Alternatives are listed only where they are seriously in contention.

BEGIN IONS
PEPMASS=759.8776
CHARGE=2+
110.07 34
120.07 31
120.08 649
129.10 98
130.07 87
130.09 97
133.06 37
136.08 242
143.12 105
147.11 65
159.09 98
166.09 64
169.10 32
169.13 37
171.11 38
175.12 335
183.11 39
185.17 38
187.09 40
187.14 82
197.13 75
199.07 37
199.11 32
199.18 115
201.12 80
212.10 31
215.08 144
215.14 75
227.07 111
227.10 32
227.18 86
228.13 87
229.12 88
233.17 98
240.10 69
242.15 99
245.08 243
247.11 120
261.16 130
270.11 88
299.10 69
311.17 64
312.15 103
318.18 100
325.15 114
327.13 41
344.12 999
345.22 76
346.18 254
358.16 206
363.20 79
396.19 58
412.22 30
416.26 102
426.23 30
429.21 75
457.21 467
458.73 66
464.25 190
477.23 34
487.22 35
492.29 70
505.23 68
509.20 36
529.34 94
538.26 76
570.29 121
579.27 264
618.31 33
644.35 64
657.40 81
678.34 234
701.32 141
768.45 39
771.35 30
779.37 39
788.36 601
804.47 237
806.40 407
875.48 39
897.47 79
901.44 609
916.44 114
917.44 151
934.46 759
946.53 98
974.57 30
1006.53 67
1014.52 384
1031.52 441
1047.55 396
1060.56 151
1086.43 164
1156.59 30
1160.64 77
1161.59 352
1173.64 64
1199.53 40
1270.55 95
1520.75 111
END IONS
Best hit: EDIFLLSYFTDR
Confidence: 99%
Mods: none
Molecular formula: C71H103N15O22
Precursor mass error: +0.3 ppm
Intensity explained: 29%
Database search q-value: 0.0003
Source protein: guanosine-diphosphatase (SMACR_02571, A0A8S8ZS18)
Taxon: Sordaria macrospora
Precursor neutral mass: 1517.741 Da
Assigned peaks:
y1 175.12
y4 538.26
y5 701.32
y6 788.36
y7 901.44
y8 1014.52
y9 1161.59
b2 245.08
b3 358.16
b4 505.23
b5 618.31
b2-H2O 227.07
b4-H2O 487.22
a4 477.23
imm F 120.08
imm Y 136.08

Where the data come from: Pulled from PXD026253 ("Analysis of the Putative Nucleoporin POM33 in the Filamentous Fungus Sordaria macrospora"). Sample source (organism): Sordaria macrospora. Conditions of this sample: material: mycelium; medium: biomalt maize medium (BMM), liquid; time: 3 days growth; extract: anti-TagRFP-T pulldown, in-gel tryptic digest. Proteins were proteolysed with trypsin. The measurements were made on Q Exactive HF. Multiply charged fragments may be listed at their singly charged m/z, since the data were charge-deconvoluted.